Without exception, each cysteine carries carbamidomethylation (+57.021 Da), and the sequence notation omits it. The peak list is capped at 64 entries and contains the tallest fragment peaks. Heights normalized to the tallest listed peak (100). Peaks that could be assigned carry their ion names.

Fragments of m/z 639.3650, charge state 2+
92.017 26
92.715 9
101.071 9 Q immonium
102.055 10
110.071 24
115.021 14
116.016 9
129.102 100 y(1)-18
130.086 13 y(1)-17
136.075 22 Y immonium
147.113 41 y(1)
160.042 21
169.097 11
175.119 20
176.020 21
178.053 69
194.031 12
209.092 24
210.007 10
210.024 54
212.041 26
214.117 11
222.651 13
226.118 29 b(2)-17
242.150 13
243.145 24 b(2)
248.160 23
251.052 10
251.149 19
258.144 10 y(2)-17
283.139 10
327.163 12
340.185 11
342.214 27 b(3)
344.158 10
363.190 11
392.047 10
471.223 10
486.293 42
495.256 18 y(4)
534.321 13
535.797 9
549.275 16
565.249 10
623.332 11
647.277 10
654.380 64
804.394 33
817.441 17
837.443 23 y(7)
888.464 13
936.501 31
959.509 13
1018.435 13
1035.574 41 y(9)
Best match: NKVVTIQGYQK [99%]
Formula: C57H96N16O17
Bonds covered: 5 of 10
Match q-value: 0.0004
Observed mass: 1276.715 Da
Order taken from the database: N1-K2, T5-Q7, G8-Q10

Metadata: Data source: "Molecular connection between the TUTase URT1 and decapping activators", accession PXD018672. Taxonomy: Arabidopsis thaliana. Protease used: trypsin.